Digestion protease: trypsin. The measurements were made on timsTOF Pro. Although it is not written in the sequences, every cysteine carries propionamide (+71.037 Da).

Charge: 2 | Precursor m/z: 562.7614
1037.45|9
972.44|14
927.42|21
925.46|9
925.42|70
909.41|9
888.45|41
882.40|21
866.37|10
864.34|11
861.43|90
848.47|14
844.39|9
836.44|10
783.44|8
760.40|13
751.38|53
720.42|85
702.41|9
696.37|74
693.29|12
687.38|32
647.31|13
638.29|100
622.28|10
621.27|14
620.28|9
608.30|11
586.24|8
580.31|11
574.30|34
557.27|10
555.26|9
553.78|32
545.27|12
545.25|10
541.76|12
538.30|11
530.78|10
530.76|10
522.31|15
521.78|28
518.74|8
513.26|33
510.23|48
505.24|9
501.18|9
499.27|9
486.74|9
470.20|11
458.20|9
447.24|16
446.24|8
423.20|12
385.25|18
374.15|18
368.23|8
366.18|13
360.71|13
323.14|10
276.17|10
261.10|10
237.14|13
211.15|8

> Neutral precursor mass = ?
Neutral mass: 1123.508 Da; formula: (m/z − 1.00728) × 2.

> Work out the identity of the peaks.
y2 276.17, y3 423.20, y4 510.23, y5 638.29, y6 751.38, y7 925.42, b3 374.15, y5-64 574.30, y5-18 620.28, y5-17 621.27, y7-64 861.43, b4-17 470.20

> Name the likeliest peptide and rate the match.
1) AQCIQSM[Oxidation]TR	secure, 99%

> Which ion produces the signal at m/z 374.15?
m/z 374.15: b3, the first 3 residues (AQC), charge 1+.